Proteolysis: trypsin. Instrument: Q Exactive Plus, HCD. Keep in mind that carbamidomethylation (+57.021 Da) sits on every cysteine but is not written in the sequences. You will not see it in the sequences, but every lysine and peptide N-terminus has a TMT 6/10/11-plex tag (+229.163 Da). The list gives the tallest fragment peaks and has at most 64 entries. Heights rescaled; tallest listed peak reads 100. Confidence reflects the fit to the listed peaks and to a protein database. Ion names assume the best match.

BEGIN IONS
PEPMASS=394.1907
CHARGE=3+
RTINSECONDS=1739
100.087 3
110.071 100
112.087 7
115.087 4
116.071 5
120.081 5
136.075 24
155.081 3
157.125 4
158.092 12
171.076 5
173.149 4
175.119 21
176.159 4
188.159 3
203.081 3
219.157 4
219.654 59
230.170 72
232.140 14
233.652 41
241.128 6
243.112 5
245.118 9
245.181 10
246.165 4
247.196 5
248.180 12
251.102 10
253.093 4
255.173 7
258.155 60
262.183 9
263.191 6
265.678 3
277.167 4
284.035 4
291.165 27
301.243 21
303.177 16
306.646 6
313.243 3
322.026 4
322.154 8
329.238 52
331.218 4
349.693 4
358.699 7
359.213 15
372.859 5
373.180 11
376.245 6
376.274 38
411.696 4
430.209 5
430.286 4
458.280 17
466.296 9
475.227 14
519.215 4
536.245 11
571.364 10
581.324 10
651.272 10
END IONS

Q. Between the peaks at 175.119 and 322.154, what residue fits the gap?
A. The two peaks differ by 147.035; this matches methionine (M) with oxidation, residue mass 147.035.

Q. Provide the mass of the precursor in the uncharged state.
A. The value is 1179.550 Da, the product of (m/z − 1.00728) and 3.

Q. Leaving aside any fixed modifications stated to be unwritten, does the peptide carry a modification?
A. Yes. To be listed: oxidation on M6.

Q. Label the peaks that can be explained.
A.
imm H	110.07
intact tag	230.17
y2-CH4SO	258.16
b1	329.24
b2++	233.65
b3++	291.17
imm Y	136.08
y1	175.12
a1	301.24
y1-NH3	158.09
y3-CH4SO	373.18
y4-CH4SO	536.25
b3	581.32
y5-CH4SO	651.27
b2	466.30
y2	322.15
imm R-NH3	112.09
b5++	430.21
precursor-CH4SO+++	372.86

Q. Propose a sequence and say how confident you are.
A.
1. VHDYDM(+15.99)R (confidence 0.98)

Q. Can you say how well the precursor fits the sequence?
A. The theoretical m/z is 394.1921, which gives an error of -3.6 ppm.